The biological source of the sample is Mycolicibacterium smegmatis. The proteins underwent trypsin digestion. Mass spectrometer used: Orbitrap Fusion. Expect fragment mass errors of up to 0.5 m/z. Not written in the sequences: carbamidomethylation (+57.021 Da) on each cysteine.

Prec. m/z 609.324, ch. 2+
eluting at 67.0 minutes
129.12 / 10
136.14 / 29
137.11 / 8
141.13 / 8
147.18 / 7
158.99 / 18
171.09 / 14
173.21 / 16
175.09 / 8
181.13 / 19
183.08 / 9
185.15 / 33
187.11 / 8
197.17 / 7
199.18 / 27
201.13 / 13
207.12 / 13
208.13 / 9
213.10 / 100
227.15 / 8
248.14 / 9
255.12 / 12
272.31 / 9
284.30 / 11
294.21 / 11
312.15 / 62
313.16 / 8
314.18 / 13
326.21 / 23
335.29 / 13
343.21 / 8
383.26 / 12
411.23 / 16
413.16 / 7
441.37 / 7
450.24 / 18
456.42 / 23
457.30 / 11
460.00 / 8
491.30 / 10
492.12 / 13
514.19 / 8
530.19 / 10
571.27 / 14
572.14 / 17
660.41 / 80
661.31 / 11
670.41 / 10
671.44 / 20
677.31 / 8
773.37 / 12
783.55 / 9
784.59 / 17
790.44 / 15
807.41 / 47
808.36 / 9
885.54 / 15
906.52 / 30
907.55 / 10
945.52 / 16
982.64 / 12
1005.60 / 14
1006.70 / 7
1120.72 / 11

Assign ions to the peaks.
b2 (213.10); y6 (660.41); b3 (312.15); y7 (807.41); a2 (185.15); y8 (906.52); y4 (450.24); b4 (411.23); y7-NH3 (790.44); y9 (1005.60); y3 (335.29); a4 (383.26); y6 isotope (661.31); b3-H2O (294.21); y10 (1120.72); y8 isotope (907.55); y1-H2O (129.12); y2 (248.14); y7 isotope (808.36); y1 (147.18); y9 isotope (1006.70)

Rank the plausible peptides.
{"PDVVFPLDSTK": 0.99}

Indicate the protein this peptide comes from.
Formamidase (MSMEI_4264, I7FH52), residues 2 to 12.

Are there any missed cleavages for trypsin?
Missed sites: 0.

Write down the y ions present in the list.
y1, y2, y3, y4, y6, y7, y8, y9 and y10.

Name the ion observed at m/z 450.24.
The peak at m/z 450.24 is assigned to y4, which represents the last 4 residues (DSTK), charge 1+.